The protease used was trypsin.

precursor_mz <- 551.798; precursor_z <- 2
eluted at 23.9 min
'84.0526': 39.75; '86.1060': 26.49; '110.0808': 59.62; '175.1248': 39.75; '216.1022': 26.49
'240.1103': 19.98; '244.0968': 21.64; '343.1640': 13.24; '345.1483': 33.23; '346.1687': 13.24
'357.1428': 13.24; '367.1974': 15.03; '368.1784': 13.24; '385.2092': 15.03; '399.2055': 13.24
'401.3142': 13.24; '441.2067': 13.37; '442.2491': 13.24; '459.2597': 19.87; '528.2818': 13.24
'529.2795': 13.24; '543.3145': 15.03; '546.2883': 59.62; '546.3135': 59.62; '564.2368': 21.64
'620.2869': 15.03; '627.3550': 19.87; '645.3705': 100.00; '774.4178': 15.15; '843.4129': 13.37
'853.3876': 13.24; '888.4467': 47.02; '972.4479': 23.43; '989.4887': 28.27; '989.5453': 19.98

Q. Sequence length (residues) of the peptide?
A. Residue count: 10.

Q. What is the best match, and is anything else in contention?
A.
  ITNEVSGINR | secure, 99%

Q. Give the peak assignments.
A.
645.3705	y6
546.2883	y5
888.4467	y8
989.4887	y9
972.4479	y9-NH3
459.2597	y4
627.3550	y6-H2O
774.4178	y7
385.2092	y3-NH3
441.2067	b4-NH3
442.2491	y4-NH3
528.2818	y5-H2O
529.2795	y5-NH3